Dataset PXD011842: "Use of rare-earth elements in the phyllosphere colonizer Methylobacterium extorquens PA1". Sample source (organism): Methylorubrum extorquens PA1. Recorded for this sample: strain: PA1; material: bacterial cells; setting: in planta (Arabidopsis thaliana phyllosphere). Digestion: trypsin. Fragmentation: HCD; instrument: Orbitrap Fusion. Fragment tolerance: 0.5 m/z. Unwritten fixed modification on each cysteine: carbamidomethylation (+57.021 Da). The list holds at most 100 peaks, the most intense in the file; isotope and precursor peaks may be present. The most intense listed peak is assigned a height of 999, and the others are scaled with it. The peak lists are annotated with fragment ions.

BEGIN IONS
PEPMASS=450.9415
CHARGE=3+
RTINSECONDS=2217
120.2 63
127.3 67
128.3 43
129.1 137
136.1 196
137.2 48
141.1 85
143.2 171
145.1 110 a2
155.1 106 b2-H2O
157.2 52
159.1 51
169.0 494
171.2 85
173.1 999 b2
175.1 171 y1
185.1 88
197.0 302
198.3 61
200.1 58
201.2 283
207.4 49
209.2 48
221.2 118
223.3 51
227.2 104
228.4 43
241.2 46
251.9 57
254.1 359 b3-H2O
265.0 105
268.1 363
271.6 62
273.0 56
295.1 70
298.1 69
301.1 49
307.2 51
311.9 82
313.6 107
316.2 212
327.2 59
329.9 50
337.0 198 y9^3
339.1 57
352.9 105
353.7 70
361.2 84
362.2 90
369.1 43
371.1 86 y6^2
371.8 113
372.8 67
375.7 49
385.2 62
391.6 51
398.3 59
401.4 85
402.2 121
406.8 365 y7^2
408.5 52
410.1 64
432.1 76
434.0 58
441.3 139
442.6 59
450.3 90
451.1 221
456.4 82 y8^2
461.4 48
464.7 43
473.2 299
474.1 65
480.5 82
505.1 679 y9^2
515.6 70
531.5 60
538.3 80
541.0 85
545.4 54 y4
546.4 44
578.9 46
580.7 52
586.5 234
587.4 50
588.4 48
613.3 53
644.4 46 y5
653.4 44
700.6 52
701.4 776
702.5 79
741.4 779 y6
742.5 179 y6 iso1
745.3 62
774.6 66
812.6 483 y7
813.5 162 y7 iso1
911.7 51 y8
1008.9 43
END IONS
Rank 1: ATVAPVAPVIKER
Confidence in the match: 0.99
Chemical formula: C61H107N17O17
Mass error: -0.3 ppm
Explained intensity: 37%
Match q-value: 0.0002